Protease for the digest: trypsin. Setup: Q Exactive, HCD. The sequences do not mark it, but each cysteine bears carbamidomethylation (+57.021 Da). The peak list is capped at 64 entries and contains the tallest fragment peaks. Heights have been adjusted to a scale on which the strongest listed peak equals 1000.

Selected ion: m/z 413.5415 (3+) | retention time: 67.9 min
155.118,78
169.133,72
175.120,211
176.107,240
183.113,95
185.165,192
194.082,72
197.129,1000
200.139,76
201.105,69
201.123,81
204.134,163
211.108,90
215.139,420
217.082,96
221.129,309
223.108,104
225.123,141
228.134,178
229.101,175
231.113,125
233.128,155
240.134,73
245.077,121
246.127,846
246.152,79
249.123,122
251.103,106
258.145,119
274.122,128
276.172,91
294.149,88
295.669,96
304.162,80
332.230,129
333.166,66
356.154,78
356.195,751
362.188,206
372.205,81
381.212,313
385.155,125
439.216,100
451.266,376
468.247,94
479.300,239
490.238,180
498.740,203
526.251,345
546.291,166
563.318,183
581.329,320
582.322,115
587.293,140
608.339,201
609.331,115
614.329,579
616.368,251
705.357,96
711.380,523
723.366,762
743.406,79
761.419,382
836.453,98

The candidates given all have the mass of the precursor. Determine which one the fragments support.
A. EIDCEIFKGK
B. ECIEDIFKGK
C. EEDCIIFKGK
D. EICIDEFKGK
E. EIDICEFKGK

D - EICIDEFKGK. Matched b and y fragment ions: 4 for A, 4 for B, 3 for C, 8 for D and 5 for E.

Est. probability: 99%
Fragment ions: 204.13 = y2+, 215.14 = a2+, 225.12 = b2-H2O+, 295.67 = y5-H2O++, 332.23 = y3+, 362.19 = y6++, 385.16 = b3-H2O+, 479.30 = y4+, 490.24 = y8-NH3++, 498.74 = y8++, 608.34 = y5+, 705.36 = y6-H2O+, 723.37 = y6+, 836.45 = y7+